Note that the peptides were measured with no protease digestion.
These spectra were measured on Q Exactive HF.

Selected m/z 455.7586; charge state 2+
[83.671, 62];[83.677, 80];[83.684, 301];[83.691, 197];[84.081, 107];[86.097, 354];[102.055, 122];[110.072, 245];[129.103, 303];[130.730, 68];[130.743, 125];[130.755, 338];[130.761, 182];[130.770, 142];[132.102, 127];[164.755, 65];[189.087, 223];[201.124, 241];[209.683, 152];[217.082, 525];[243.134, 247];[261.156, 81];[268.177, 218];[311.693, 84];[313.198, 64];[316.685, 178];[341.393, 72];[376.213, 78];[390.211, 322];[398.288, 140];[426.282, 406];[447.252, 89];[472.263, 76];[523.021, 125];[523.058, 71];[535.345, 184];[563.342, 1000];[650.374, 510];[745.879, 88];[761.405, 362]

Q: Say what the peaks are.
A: 132.102 [y1 +L] | 313.198 [b3 +GRV] | 426.282 [b4 +I] | 563.342 [b5 +H] | 650.374 [b6 +S] | 390.211 [b7++ +E] | 243.134 [y2-H2O] | 316.685 [b6-H2O++] | 761.405 [b7-H2O] | 398.288 [a4] | 535.345 [a5] | 189.087 [internal SE-CO] | 217.082 [internal SE] | 86.097 [imm L/I] | 102.055 [imm E] | 110.072 [imm H]

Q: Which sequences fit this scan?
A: GRVIHSEL
P(correct): 0.95

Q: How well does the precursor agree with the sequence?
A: Against the calculated m/z of 455.7589, the error is -0.6 ppm.

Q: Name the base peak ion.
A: That's b5 at m/z 563.342, in other words the first 5 residues (GRVIH), charge 1+.

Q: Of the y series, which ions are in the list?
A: y1.

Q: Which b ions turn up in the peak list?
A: b3, b4, b5, b6 and b7.